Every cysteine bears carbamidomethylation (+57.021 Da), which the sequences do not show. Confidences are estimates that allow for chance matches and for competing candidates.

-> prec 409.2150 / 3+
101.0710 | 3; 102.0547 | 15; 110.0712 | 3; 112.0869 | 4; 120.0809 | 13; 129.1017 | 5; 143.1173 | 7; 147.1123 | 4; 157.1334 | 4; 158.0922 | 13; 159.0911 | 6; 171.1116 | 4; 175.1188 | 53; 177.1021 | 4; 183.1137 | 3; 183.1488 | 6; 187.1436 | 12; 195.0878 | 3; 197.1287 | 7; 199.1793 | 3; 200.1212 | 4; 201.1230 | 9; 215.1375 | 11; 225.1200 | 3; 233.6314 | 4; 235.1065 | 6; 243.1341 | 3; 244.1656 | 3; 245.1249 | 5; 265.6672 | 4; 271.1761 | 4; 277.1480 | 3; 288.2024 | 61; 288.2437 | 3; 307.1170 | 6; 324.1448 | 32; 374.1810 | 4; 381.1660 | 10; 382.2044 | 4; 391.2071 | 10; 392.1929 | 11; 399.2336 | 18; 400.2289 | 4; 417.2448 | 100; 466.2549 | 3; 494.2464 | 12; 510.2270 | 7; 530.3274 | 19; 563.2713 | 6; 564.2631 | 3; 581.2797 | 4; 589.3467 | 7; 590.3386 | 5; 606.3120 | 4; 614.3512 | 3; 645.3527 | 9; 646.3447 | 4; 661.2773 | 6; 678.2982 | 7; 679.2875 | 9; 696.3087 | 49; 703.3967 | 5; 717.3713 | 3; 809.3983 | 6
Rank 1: WHGLSDIELR
ID confidence: secure
Chemical formula: C55H84N16O16
Mass error: -1.6 ppm
Matched intensity: 72%
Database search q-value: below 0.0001
Precursor neutral mass: 1224.623 Da
Matched peaks:
mz,ion
175.1188,y1
288.2024,y2
417.2448,y3
530.3274,y4
265.6672,y4^2
645.3527,y5
324.1448,b2
381.1660,b3
494.2464,b4
581.2797,b5
696.3087,b6
809.3983,b7
158.0922,y1-NH3
271.1761,y2-NH3
399.2336,y3-H2O
200.1212,y3-H2O^2
563.2713,b5-H2O
678.2982,b6-H2O
466.2549,a4
143.1173,internal GL-CO
171.1116,internal GL
183.1137,internal LS-H2O
195.0878,internal HG
201.1230,internal LS
215.1375,internal IE-CO
243.1341,internal IE
102.0547,imm E
110.0712,imm H
112.0869,imm R-NH3
159.0911,imm W

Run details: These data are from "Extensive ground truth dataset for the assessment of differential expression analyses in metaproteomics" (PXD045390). Protein cleavage by trypsin. Spectra were acquired by HCD fragmentation; the instrument was Orbitrap Exploris 480.